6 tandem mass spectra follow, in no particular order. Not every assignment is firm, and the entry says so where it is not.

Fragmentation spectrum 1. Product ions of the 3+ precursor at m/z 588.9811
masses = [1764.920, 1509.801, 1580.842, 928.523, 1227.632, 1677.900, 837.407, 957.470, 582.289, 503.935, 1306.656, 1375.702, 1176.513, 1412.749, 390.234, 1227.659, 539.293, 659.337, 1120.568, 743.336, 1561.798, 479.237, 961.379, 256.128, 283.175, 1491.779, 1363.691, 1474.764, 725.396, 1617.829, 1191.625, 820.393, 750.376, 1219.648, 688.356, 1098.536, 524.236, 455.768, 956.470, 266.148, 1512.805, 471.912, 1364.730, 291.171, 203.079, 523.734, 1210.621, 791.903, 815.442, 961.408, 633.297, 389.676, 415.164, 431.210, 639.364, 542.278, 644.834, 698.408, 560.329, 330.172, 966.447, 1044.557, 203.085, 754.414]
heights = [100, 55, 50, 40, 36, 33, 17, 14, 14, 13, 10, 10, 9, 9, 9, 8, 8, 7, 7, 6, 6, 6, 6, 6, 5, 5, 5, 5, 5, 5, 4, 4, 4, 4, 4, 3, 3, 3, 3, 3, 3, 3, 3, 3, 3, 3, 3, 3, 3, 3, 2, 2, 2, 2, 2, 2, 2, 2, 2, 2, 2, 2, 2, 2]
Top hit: SPAPK[Carbamidomethyl]PSDLRPGDVSGK
Confidence in the match: 85%
Not ruled out: anything else, probability 15%
From protein: Caldesmon 1 (Cald1, E9QA15)
Position in protein: 734-750
Residues the ladder does not order: P6-D8, P11-D13, G16-K17
Annotated peaks:
| m/z | ion |
|---|---|
| 1764.920 | parent |
| 1509.801 | y14 |
| 1580.842 | y15 |
| 928.523 | y9 |
| 1227.632 | y12 |
| 1677.900 | y16 |
| 837.407 | b8 |
| 582.289 | internal-PK[Carbamidomethyl]PSD |
| 1375.702 | b13 |
| 1412.749 | y13 |
| 390.234 | y4 |
| 659.337 | y7 |
| 1561.798 | b15 |
| 256.128 | b3 |
| 283.175 | internal-PK[Carbamidomethyl] |
| 1491.779 | y14-H2O |
| 1474.764 | b14 |
| 820.393 | b8-NH3 |
| 688.356 | b13^2 |
| 291.171 | y3 |
| 1210.621 | y12-NH3 |
| 815.442 | y8 |
| 330.172 | y7^2 |

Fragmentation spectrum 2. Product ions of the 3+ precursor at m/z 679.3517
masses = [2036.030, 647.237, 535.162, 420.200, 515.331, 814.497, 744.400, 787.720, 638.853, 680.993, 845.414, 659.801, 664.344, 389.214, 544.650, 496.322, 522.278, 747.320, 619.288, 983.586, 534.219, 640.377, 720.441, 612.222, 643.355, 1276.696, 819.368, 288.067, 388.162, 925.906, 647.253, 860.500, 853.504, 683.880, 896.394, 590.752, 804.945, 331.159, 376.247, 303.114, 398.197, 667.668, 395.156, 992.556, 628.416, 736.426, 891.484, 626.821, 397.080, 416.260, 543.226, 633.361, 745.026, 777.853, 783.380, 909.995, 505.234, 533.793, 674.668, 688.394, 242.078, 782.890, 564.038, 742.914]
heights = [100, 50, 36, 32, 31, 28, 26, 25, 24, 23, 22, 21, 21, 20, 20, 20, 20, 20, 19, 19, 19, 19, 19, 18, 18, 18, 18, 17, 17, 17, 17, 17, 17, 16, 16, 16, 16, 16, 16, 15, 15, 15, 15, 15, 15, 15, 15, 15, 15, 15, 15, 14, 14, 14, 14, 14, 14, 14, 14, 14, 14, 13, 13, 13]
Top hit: [Carbamidomethyl]-C[Carbamidomethyl]DSNILPLHDWLILNR
Confidence in the match: 40%
Not ruled out: anything else, probability 60%
Annotated peaks:
| m/z | ion |
|---|---|
| 2036.030 | parent |
| 515.331 | y4 |
| 814.497 | y6 |
| 638.853 | y10^2 |
| 1276.696 | y10 |
| 647.253 | b5 |
| 628.416 | y5 |
| 909.995 | y15^2 |
| 533.793 | y8^2 |

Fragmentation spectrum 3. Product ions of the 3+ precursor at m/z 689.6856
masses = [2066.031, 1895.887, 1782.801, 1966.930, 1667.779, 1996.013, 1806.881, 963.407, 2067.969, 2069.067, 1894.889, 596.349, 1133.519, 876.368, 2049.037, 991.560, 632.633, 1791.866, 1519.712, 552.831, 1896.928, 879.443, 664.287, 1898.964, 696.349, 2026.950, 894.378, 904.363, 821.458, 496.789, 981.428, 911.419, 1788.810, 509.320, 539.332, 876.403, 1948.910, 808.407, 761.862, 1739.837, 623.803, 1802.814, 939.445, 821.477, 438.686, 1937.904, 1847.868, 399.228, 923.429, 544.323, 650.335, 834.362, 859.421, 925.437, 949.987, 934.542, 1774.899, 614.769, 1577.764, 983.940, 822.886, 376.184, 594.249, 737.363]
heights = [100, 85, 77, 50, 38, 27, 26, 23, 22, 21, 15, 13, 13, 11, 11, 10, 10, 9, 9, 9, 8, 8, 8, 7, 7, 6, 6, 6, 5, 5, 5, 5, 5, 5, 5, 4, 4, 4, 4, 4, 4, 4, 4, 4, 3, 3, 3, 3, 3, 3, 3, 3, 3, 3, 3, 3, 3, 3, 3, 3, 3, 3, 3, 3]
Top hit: APAIRPGGTLGLSET[Dehydrated]ADSDTR
Confidence in the match: 35%
Not ruled out: APAIRPGGTLGLS[Dehydrated]ETADSDTR, probability 30%; APAIRPGGTLGLSE[Dehydrated]TADSDTR, probability 20%; anything else, probability 15%
Same sequence; the site is what is uncertain.
From protein: 182 kDa tankyrase-1-binding protein (Tnks1bp1, P58871)
Position in protein: 1576-1596
Annotated peaks for the first candidate:
| m/z | ion |
|---|---|
| 1996.013 | y20 |
| 963.407 | y9 |
| 596.349 | b13^2 |
| 1133.519 | y11 |
| 876.368 | y8 |
| 991.560 | b11 |
| 1791.866 | b19 |
| 552.831 | b12^2 |
| 664.287 | y6 |
| 1898.964 | y19 |
| 821.458 | b9 |
| 509.320 | b5 |
| 623.803 | y12^2 |
| 438.686 | y8^2 |
| 544.323 | b12-NH3^2 |
| 949.987 | y19^2 |
| 934.542 | b10 |

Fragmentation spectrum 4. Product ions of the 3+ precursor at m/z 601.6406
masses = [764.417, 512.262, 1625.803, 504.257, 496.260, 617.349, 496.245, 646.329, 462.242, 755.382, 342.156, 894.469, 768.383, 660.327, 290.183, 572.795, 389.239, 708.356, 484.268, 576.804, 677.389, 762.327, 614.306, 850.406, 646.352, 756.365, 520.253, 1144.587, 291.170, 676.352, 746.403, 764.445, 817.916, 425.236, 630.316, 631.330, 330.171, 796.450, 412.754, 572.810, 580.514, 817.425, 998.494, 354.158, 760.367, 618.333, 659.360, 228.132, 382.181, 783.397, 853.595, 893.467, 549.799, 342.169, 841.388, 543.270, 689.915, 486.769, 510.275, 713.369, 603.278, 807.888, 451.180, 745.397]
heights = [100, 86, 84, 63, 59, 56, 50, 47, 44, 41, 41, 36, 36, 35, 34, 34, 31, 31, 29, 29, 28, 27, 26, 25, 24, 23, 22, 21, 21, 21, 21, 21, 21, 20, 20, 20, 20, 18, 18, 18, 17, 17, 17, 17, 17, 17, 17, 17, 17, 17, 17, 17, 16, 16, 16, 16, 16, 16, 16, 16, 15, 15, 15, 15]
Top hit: [Carbamidomethyl]-LFGHFPGPEFLDIEK
Confidence in the match: 35%
Not ruled out: LFGH[Carbamidomethyl]FPGPEFLDIEK, probability 35%; anything else, probability 30%
Same sequence; the site is what is uncertain.
Annotated peaks for the first candidate:
| m/z | ion |
|---|---|
| 764.417 | y6 |
| 512.262 | b4 |
| 504.257 | y4 |
| 617.349 | y5 |
| 646.329 | y11^2 |
| 755.382 | b13-H2O^2 |
| 342.156 | internal-FGH |
| 290.183 | a2 |
| 572.795 | y10^2 |
| 389.239 | y3 |
| 484.268 | a4 |
| 520.253 | b9^2 |
| 1144.587 | y10 |
| 746.403 | y6-H2O |
| 330.171 | b5^2 |
| 893.467 | y7 |
| 807.888 | y14-H2O^2 |

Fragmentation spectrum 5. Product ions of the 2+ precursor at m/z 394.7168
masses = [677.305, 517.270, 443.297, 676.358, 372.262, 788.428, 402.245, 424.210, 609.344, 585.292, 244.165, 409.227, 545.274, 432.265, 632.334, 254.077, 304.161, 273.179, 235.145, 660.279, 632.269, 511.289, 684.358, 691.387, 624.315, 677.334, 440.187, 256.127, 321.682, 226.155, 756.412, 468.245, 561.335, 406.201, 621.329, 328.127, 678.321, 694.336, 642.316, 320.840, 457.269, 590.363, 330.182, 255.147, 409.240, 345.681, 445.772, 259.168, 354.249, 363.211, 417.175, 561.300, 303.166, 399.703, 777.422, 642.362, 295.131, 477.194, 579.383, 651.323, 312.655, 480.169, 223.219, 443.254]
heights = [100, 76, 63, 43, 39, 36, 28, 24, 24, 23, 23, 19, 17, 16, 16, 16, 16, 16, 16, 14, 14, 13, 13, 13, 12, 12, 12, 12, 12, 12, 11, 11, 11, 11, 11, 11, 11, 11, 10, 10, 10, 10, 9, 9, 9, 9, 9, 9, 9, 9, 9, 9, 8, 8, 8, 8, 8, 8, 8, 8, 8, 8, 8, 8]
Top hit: Q[Ammonia-loss]SFAKPK
Confidence in the match: 65%
Not ruled out: anything else, probability 35%
Annotated peaks:
| m/z | ion |
|---|---|
| 443.297 | y4 |
| 372.262 | y3 |
| 788.428 | parent |
| 244.165 | y2 |
| 545.274 | b5 |
| 624.315 | b6-H2O |
| 226.155 | y2-H2O |
| 328.127 | b3-H2O |
| 642.316 | b6 |
| 590.363 | y5 |
| 354.249 | y3-H2O |
| 417.175 | b4 |
| 312.655 | b6-H2O^2 |

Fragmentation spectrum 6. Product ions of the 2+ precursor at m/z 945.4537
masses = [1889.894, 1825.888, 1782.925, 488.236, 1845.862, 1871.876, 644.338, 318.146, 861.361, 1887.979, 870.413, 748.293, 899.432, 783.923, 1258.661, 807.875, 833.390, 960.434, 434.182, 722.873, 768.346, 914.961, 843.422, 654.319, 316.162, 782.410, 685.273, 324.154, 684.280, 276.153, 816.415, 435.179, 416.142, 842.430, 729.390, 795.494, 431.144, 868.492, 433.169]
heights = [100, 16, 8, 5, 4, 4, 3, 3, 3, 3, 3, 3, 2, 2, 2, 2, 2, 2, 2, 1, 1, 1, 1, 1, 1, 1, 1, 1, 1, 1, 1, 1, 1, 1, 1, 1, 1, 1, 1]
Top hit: [Carbamidomethyl]-M[Oxidation]LDAEDIVNTARPDEK
Confidence in the match: 40%
Not ruled out: anything else, probability 60%
Annotated peaks:
| m/z | ion |
|---|---|
| 1889.894 | parent |
| 488.236 | y4 |
| 644.338 | y5 |
| 318.146 | b2 |
| 861.361 | b7 |
| 748.293 | b6 |
| 807.875 | b14^2 |
| 960.434 | b8 |
| 843.422 | y15^2 |
| 684.280 | b6-CH4SO |
| 276.153 | y2 |
| 816.415 | y7 |
| 433.169 | b3 |

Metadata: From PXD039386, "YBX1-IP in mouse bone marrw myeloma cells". Species sampled: Mus musculus. Cleavage enzyme: trypsin. Spectra were acquired by CID fragmentation; the instrument was Q Exactive HF.